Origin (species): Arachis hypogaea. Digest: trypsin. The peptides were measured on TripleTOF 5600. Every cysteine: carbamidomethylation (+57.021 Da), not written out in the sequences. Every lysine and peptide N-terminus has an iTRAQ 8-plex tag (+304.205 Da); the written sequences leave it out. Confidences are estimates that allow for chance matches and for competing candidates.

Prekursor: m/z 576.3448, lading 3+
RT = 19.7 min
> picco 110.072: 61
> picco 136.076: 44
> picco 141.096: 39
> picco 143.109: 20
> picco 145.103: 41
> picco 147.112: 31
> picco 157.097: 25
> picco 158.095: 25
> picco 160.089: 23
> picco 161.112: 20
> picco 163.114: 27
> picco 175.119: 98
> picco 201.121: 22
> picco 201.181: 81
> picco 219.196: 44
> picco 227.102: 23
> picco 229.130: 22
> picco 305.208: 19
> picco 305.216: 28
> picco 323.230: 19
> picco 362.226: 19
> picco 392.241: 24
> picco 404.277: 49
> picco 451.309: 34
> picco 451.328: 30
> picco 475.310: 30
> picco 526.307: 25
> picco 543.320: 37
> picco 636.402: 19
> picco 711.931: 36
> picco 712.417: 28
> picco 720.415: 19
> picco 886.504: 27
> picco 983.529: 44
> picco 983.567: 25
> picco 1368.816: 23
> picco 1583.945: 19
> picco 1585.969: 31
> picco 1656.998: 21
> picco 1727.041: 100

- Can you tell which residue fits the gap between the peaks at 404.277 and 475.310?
  The difference is 71.033, which corresponds to alanine (A), residue mass 71.037.

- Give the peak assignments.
  y(1)+ +R 175.119; y(5)+ 543.320; y(8)+ +ELT 886.504; y(9)+ +P 983.567; b(1)+ +V 404.277; b(2)+ +A 475.310; b(10)+ 1368.816; y(1)-NH3+ 158.095; y(2)-NH3+ 229.130; y(5)-NH3+ 526.307; precursor+ 1727.041; whole tag 305.216

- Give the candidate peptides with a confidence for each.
  VALRPELTPSLAR, 99%

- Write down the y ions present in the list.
  y1, y5, y8 and y9.